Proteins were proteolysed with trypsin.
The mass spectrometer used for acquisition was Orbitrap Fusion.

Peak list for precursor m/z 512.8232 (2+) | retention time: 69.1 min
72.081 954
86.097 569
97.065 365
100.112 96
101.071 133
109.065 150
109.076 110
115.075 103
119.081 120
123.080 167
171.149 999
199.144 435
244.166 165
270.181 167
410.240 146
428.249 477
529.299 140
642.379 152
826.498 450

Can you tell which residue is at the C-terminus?
Lysine [K].

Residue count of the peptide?
10 residues in total.

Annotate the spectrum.
V immonium = 72.081; L/I immonium = 86.097; a2 = 171.149; b2 = 199.144; y2 = 244.166; b3 = 270.181; y4-H2O = 410.240; y4 = 428.249; y5 = 529.299; y6 = 642.379; y8 = 826.498

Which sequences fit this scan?
VVAILTPSPK, 0.99

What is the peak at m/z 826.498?
m/z 826.498 represents y8, namely the last 8 residues (AILTPSPK), charge 1+.